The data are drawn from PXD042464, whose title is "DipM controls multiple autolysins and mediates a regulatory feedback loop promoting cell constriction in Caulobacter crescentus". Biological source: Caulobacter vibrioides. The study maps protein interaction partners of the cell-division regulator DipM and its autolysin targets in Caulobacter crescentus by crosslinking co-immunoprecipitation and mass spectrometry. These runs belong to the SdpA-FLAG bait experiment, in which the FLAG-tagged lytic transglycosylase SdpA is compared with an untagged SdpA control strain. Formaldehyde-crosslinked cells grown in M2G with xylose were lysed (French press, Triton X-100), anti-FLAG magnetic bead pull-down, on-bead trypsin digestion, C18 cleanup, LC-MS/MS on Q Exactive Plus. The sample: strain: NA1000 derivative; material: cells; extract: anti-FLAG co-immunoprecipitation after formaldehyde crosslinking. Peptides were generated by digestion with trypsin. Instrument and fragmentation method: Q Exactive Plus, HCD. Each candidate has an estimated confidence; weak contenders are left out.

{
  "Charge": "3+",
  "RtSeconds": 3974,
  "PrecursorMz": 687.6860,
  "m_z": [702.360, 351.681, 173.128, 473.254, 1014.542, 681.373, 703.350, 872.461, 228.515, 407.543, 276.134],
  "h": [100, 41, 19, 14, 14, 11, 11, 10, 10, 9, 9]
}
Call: SLSEAAAAAFQAAGLPPEFGR
Est. probability: 60%
Measured neutral mass: 2060.036 Da
Explained peaks: 173.128 is a2, 276.134 is int(FQ), 351.681 is y6++, 702.360 is y6, 872.461 is y8, 1014.542 is y10